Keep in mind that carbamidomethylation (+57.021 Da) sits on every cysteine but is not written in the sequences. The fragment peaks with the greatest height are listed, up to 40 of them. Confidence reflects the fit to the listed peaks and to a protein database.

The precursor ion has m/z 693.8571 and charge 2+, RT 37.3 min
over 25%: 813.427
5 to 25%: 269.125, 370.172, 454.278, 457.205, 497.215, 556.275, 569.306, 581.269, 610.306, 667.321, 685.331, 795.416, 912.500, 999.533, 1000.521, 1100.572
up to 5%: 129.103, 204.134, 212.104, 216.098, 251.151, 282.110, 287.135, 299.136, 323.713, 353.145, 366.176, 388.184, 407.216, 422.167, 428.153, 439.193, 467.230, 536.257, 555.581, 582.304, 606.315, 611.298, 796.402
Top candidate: ASQTSVPFDHLGK (prob. 99%)
PTMs: none; Error: +4.1 ppm; Source protein: Casein kinase I isoform epsilon (CSNK1E, P49674); Protein positions: 404-416; Taxon: Homo sapiens
Explained peaks: y(2) (204.134); y(4) (454.278); y(5) (569.306); y(7) (813.427); y(7)(2+) (407.216); y(8) (912.500); y(9) (999.533); y(10) (1100.572); b(3) (287.135); b(4) (388.184); y(1)-H2O (129.103); y(7)-H2O (795.416); y(7)-NH3 (796.402); b(3)-H2O (269.125); b(4)-H2O (370.172); b(5)-H2O (457.205); b(6)-H2O (556.275); SQ internal (216.098); HL internal (251.151); DHL internal (366.176); PFDH internal (497.215); PFDHLG internal (667.321)

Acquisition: Sample species: Homo sapiens. How were the ions fragmented? By HCD.